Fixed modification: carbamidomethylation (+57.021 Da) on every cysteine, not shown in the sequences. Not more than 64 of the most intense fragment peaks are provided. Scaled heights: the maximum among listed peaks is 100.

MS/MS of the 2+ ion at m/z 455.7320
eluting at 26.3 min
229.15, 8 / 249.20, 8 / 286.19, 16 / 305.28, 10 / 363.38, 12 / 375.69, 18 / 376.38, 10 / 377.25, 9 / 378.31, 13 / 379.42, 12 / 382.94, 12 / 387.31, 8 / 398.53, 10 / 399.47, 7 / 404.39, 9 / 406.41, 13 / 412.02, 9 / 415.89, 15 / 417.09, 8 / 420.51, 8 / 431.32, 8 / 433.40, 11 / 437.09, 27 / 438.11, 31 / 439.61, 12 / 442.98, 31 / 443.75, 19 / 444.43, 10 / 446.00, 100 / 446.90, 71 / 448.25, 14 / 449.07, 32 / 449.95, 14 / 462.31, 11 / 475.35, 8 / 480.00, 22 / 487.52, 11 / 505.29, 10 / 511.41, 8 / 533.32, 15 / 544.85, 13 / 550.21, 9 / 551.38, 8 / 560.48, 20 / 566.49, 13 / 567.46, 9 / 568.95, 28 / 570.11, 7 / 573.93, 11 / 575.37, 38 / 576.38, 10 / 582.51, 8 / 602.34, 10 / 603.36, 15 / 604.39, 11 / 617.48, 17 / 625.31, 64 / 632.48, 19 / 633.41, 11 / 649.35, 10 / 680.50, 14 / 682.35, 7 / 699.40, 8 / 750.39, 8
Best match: DGIYVSEK - strong
Mods: none
Intensity explained: 12%
Protein's organism: Homo sapiens
Specificity: one end was not made by the enzyme
Residues the ladder does not order: D1-I3, V5-K8
Peak annotations: y4 (462.31), y5 +Y (625.31), b3 +DGI (286.19), b4 +Y (449.07), b4-H2O (431.32)

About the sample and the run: The origin of the sample is Homo sapiens. Sample conditions: strain: Calu-3; material: lung epithelial cells. Protein cleavage by trypsin. Acquired on LTQ Orbitrap Velos with CID. MS2 resolution: low (0.5 m/z tolerance).